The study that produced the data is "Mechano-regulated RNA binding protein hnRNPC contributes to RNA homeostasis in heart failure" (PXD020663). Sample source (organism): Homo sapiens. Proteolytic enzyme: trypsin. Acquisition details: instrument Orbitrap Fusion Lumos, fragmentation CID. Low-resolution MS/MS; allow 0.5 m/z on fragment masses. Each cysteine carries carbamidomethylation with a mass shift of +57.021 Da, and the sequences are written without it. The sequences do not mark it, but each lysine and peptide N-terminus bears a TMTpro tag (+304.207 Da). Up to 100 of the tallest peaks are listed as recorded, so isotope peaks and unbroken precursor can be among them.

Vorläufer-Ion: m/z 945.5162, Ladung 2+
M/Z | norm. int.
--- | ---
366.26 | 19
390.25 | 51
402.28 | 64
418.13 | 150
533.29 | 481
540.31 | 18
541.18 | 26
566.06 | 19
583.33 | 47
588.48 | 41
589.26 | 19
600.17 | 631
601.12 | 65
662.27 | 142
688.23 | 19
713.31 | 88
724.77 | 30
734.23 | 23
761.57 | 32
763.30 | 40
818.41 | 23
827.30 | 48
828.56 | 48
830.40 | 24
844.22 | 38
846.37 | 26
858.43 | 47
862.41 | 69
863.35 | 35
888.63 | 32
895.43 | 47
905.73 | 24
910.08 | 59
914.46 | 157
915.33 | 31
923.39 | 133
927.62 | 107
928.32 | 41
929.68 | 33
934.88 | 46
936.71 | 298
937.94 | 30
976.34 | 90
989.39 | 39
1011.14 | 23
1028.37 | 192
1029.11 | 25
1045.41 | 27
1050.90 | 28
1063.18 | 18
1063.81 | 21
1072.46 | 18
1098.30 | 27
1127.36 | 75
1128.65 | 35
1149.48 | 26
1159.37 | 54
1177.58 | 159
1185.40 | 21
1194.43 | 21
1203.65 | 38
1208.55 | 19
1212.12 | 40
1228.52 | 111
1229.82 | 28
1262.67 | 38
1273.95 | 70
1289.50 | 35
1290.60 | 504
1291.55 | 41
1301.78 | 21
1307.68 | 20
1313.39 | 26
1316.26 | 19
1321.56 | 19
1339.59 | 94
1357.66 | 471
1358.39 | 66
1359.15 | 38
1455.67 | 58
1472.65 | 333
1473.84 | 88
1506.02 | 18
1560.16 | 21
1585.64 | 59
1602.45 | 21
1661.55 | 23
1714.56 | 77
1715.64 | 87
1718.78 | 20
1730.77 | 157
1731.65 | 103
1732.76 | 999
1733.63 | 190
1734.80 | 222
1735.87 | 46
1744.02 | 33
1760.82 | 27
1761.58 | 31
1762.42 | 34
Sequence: IDETVNSNIPTNLR (firm)
Modified residues: only the fixed ones | Molecular formula: C74[13C]7H137N21[15N]2O28 | Intensity explained: 54% | Backbone bonds with an ion: 10 of 13 | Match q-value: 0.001 | From protein: Fibrinogen beta chain (FGB, P02675) | Species: Homo sapiens | Measured neutral mass: 1889.018 Da | Termini: one end was not made by the enzyme | Order taken from the database: P10-T11, N12-R14
Marked peaks: 390.25 = a1, 402.28 = y3, 418.13 = b1, 533.29 = b2, 600.17 = y5, 601.12 = y5 isotope, 662.27 = b3, 713.31 = y6, 763.30 = b4, 827.30 = y7, 844.22 = b5-H2O, 862.41 = b5, 863.35 = b5 isotope, 914.46 = y8, 915.33 = y8 isotope, 936.71 = prec-H2O++, 976.34 = b6, 1028.37 = y9, 1045.41 = b7-H2O, 1149.48 = a8, 1159.37 = b8-H2O, 1177.58 = b8, 1228.52 = y11, 1290.60 = b9, 1291.55 = b9 isotope, 1339.59 = y12-H2O, 1357.66 = y12, 1455.67 = y13-NH3, 1472.65 = y13, 1473.84 = y13 isotope, 1585.64 = b12-NH3